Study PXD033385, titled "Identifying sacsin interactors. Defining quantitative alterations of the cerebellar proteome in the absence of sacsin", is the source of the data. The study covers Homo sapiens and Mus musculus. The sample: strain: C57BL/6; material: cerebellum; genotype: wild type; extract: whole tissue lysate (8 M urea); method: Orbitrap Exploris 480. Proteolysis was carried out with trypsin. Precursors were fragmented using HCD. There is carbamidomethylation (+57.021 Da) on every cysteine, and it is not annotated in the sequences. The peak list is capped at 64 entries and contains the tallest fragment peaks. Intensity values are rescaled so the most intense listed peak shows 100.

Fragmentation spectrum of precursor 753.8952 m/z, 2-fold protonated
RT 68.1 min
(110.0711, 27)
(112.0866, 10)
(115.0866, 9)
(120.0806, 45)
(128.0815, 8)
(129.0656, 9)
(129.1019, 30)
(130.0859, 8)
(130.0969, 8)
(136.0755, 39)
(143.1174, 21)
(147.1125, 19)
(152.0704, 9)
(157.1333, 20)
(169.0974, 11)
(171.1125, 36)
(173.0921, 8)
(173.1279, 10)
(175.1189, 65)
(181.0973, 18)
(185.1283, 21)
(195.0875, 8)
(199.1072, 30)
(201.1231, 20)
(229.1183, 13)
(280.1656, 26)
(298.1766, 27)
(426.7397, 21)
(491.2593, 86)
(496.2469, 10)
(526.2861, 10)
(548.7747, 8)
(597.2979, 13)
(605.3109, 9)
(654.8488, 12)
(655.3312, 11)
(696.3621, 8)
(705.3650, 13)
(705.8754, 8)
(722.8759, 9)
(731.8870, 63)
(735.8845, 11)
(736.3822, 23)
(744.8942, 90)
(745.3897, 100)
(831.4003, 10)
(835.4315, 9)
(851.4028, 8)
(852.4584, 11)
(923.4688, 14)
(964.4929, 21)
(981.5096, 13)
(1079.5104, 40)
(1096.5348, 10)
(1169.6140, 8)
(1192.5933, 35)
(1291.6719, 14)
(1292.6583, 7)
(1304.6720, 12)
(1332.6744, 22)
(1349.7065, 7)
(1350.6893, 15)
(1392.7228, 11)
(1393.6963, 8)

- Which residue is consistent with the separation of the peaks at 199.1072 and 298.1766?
  The two peaks differ by 99.0694; this matches valine (V), residue mass 99.0684.

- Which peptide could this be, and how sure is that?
  PTVIDEVRTGTYR (99%)

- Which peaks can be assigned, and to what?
  112.0866 is Imm-R-NH3 | 136.0755 is Imm-Y | 171.1125 is a(2)+ | 173.1279 is int(TV-CO) | 175.1189 is y(1)+ | 181.0973 is b(2)-H2O+ | 199.1072 is b(2)+ | 201.1231 is int(TV) | 229.1183 is int(ID) | 280.1656 is b(3)-H2O+ | 298.1766 is b(3)+ | 426.7397 is y(7)++ | 491.2593 is y(8)++ | 496.2469 is y(4)+ | 526.2861 is b(5)+ | 548.7747 is y(9)++ | 597.2979 is y(5)+ | 605.3109 is y(10)++ | 654.8488 is y(11)++ | 655.3312 is b(6)+ | 696.3621 is y(12)-H2O++ | 705.3650 is y(12)++ | 736.3822 is b(7)-H2O+ | 744.8942 is p-H2O++ | 745.3897 is p-NH3++ | 835.4315 is y(7)-NH3+ | 852.4584 is y(7)+ | 964.4929 is y(8)-NH3+ | 981.5096 is y(8)+ | 1079.5104 is y(9)-NH3+ | 1096.5348 is y(9)+ | 1169.6140 is b(11)+ | 1192.5933 is y(10)-NH3+ | 1291.6719 is y(11)-NH3+ | 1332.6744 is b(12)+ | 1392.7228 is y(12)-NH3+

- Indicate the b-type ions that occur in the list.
  b2, b3, b5, b6, b11 and b12.

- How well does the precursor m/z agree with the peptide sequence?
  Using the theoretical m/z of 753.8992, one obtains an error of -5.3 ppm.